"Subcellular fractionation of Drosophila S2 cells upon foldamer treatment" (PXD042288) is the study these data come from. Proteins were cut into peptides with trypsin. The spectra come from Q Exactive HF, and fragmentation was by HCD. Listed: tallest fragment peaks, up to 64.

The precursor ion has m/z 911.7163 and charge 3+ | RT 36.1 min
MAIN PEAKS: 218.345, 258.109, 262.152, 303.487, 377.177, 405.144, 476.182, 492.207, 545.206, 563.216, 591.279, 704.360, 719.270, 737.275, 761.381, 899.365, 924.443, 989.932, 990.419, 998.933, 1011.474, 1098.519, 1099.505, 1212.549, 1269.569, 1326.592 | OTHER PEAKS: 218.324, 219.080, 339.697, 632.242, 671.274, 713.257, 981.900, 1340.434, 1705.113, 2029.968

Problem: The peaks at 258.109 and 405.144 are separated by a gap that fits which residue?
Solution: A residue mass of 147.035, that of methionine (M) with oxidation, matches the observed gap of 147.035.

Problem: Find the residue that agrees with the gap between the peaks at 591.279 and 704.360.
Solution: The spacing comes out at 113.081. That corresponds to leucine or isoleucine (L/I), residue mass 113.084.

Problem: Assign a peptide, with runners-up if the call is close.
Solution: ADAM[Oxidation]ASSSPSGSGGGGNGGNSSYGLVDDSR
Probability: 99%
Next best: none

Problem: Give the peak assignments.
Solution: {"y2": 262.152, "y3": 377.177, "y4": 492.207, "y5": 591.279, "y6": 704.360, "y7": 761.381, "y8": 924.443, "y9": 1011.474, "y10": 1098.519, "y11": 1212.549, "y12": 1269.569, "y13": 1326.592, "y22++": 998.933, "b3": 258.109, "b4": 405.144, "b5": 476.182, "b6": 563.216, "b8": 737.275, "y22-H2O++": 989.932, "y22-NH3++": 990.419, "b6-H2O": 545.206, "b7-H2O": 632.242, "b8-H2O": 719.270, "int(AM[Oxidation])": 219.080}

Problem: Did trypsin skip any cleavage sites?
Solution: Zero.

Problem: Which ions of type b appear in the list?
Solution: b3, b4, b5, b6 and b8.

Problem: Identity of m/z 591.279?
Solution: It is y5 at m/z 591.279: the last 5 residues (VDDSR), charge 1+.